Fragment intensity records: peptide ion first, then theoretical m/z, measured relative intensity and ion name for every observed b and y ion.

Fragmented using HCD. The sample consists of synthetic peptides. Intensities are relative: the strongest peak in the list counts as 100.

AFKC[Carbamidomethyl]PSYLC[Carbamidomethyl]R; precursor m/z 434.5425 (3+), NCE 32
175.1190 29 y1
219.1128 8 b2
224.6205 5 y3²⁺
254.1228 2 b4²⁺
302.6492 2 b5²⁺
306.1521 2 y4²⁺
335.1496 54 y2
346.1653 2 b6²⁺
347.2078 5 b3
398.1945 7 y6²⁺
448.2337 99 y3
478.2099 8 y7²⁺
507.2384 34 b4
542.2573 10 y8²⁺
604.2912 1 b5
611.2970 84 y4
615.7916 2 y9²⁺
691.3232 6 b6
698.3290 26 y5
795.3818 100 y6
854.3865 2 b7
955.4124 35 y7
1083.5074 1 y8

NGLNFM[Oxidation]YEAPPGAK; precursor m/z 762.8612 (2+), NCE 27
147.1128 4 y1
172.0717 25 b2
218.1499 2 y2
275.1714 4 y3
285.1557 39 b3
372.2242 16 y4
399.1987 11 b4
469.2769 100 y5
490.2313 3 y9²⁺
540.3140 29 y6
546.2671 6 b5
563.7655 6 y10²⁺
620.7870 5 y11²⁺
669.3566 18 y7
677.3290 4 y12²⁺
693.3025 3 b6
705.8397 1 y13²⁺
832.4199 31 y8
856.3658 1 b7
979.4553 23 y9
985.4084 2 b8
1056.4456 4 b9
1126.5238 20 y10
1153.4983 1 b10
1240.5667 25 y11
1250.5510 1 b11
1353.6508 1 y12
1378.6096 1 b13

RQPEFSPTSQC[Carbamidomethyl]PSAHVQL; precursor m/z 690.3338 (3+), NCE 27
132.1019 3 y1
260.1605 6 y2
285.1670 11 b2
373.1850 7 b6²⁺
376.2085 14 y7²⁺
421.7114 3 b7²⁺
456.2238 10 y8²⁺
496.2878 3 y4
511.2623 13 b4
515.7513 2 b9²⁺
520.2531 3 y9²⁺
563.7691 3 y10²⁺
567.3250 2 y5
579.7805 7 b10²⁺
614.2930 2 y11²⁺
658.3307 26 b5
659.7959 35 b11²⁺
662.8193 19 y12²⁺
706.3354 3 y13²⁺
745.3628 70 b6
751.4097 100 y7
855.8863 6 b15²⁺
905.4205 6 b16²⁺
911.4404 36 y8
943.4632 24 b8
969.4498 8 b17²⁺
1030.4952 13 b9
1039.4989 7 y9
1126.5310 7 y10
1158.5538 19 b10
1227.5786 3 y11
1318.5845 5 b11